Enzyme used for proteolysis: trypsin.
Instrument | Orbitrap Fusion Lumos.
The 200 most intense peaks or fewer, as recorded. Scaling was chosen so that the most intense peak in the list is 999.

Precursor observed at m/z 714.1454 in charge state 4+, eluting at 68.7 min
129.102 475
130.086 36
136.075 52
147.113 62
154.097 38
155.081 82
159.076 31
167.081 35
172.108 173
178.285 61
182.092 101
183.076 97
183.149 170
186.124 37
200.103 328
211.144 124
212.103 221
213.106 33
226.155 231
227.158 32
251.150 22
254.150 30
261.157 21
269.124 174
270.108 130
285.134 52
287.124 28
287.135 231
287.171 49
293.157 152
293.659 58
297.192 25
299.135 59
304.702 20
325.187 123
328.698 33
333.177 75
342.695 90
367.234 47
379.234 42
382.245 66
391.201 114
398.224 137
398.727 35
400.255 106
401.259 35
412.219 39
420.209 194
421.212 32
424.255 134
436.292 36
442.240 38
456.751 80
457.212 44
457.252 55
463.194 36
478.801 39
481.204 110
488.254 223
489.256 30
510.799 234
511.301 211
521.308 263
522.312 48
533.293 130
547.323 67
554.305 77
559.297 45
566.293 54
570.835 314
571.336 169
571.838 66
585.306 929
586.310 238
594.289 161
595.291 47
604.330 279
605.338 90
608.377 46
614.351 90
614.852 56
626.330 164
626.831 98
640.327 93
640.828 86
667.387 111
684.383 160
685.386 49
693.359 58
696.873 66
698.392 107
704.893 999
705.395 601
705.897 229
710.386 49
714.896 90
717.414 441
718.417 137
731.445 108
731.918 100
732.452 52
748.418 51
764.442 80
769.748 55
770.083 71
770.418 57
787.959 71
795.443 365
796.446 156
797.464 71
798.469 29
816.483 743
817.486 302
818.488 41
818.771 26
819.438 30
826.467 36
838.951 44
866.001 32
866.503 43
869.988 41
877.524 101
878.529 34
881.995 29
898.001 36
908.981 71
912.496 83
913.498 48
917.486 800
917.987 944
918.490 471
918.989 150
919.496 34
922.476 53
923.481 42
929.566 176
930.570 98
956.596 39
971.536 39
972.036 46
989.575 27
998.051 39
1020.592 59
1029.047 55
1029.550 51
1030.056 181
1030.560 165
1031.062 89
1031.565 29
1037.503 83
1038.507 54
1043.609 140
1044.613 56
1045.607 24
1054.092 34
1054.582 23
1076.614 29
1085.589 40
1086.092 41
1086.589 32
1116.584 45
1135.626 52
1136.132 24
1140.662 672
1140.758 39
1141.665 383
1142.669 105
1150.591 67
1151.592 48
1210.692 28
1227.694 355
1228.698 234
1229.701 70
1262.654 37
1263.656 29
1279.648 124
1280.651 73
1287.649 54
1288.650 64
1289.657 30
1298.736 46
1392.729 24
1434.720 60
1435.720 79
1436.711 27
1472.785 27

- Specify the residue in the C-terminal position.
  That is lysine (K).

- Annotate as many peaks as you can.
  y1 +K at 147.113, y3 +PM(ox) at 391.201, y4 +P at 488.254, y5 +P at 585.306, y5++ at 293.157, y6 +L at 698.392, y7 +P at 795.443, y7++ at 398.224, y9 +PK at 1020.592, y9++ at 510.799, y10 +D at 1135.626, y14++ at 787.959, y16++ +GY at 898.001, y17++ +F at 971.536, y18++ +D at 1029.047, y19++ +I at 1085.589, y20+++ +H at 769.748, y21+++ +F at 818.771, b2 +TG at 159.076, b3 +K at 287.171, b4 +L at 400.255, b5 +F at 547.323, b6 +H at 684.383, b6++ at 342.695, b7 +I at 797.464, b8 +D at 912.496, b8++ at 456.751, b10 +FG at 1116.584, b11 +Y at 1279.648, b11++ at 640.327, b12 +I at 1392.729, b12++ at 696.873, b16++ at 917.486, b18++ +PK at 1030.056, y1-H2O at 129.102, y1-NH3 at 130.086, y4-CH4SO at 424.255, y5-CH4SO at 521.308, y5-CH4SO++ at 261.157, y7-CH4SO at 731.445, y9-CH4SO at 956.596, y9-CH4SO++ at 478.801, y16-CH4SO++ at 866.001, b4-H2O at 382.245, b16-NH3++ at 908.981, int(PKPL) at 436.292, int(LGRD) at 442.240, int(LFHI) at 511.301, imm Y at 136.075, y5++ isotope at 293.659, y7++ isotope at 398.727, b4 isotope at 401.259, b8++ isotope at 457.252, y4 isotope at 489.256, y5-CH4SO isotope at 522.312, y5 isotope at 586.310, b11++ isotope at 640.828, b6 isotope at 685.386, y7-CH4SO isotope at 732.452, y20+++ isotope at 770.083, y20+++ 2nd isotope at 770.418, y7 isotope at 796.446, b7 isotope at 798.469, y16-CH4SO++ isotope at 866.503, b8 isotope at 913.498, b16++ isotope at 917.987, b16++ 2nd isotope at 918.490, b16++ 3rd isotope at 918.989, y17++ isotope at 972.036, y18++ isotope at 1029.550, b18++ isotope at 1030.560, b18++ 2nd isotope at 1031.062, b18++ 3rd isotope at 1031.565, y19++ isotope at 1086.092, y19++ 2nd isotope at 1086.589, b11 isotope at 1280.651

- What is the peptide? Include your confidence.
  TGKLFHIDFGYILGRDPKPLPPPM(ox)K
Match confidence: 0.99

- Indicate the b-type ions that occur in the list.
  b2, b3, b4, b5, b6, b7, b8, b10, b11, b12, b16 and b18.